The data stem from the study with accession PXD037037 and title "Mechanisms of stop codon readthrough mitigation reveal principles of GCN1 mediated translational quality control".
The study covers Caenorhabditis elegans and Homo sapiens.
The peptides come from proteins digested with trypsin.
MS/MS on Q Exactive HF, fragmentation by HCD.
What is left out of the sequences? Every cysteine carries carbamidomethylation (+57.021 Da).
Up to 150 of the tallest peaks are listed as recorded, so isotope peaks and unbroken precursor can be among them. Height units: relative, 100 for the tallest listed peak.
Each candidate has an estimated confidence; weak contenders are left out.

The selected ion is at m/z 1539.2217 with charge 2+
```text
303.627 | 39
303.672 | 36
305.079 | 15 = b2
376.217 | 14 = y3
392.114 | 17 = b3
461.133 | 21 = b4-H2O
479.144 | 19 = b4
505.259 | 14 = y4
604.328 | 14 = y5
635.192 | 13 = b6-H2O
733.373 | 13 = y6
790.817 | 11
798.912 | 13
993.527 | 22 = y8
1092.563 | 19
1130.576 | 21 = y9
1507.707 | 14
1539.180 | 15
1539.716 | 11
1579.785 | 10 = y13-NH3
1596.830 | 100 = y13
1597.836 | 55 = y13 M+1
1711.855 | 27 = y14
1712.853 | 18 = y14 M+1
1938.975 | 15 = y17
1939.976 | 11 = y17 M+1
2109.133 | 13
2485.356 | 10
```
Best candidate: [+42.0106]-M[+15.9949]DSSSSSSAAGLGAVDPQLQHFIEVETQK
Certainty: 90%
Next best: -
Mods: acetylation on the N-terminus and oxidation on M1
Chemical formula: C129H205N35O50S
Monoisotopic mass: 3076.4295 Da
Precursor mass error: -0.2 ppm
Cleavages seen: 12 of 28
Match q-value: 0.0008
From protein: Mitochondrial import inner membrane translocase subunit Tim8 A (TIMM8A, O60220)
Residues: 1-29
Taxon: Homo sapiens